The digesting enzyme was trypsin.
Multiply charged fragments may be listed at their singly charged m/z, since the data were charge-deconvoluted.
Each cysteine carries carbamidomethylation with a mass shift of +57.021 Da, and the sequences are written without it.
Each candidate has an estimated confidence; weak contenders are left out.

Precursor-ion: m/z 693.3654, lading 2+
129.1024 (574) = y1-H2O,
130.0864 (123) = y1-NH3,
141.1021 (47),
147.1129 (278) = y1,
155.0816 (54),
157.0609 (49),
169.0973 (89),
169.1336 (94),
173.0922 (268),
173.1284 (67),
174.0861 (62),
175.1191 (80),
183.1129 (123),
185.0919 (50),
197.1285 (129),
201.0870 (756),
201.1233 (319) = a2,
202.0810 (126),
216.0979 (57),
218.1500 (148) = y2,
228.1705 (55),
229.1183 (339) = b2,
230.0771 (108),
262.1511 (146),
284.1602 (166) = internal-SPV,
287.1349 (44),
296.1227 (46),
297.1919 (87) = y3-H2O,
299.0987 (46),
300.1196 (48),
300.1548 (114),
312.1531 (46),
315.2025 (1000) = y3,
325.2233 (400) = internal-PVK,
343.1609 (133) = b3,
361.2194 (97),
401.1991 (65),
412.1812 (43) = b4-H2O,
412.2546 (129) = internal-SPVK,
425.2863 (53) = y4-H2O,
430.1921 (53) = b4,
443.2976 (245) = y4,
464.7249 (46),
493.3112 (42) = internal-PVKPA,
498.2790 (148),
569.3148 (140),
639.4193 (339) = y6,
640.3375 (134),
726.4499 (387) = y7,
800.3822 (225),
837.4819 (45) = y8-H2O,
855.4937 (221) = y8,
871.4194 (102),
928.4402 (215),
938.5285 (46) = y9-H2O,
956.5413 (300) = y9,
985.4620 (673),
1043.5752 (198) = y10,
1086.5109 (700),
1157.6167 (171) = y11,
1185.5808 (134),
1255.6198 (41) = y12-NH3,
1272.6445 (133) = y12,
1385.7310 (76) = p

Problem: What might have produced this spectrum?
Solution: LDNSTESPVKPAK
Confidence in the match: 99%

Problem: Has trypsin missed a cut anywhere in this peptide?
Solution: No.

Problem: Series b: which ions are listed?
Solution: b2, b3 and b4.

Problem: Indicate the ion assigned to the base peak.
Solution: The signal at m/z 315.2025 corresponds to y3, namely the last 3 residues (PAK), charge 1+.

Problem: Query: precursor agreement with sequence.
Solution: The error is -2.6 ppm, given a calculated m/z of 693.3672.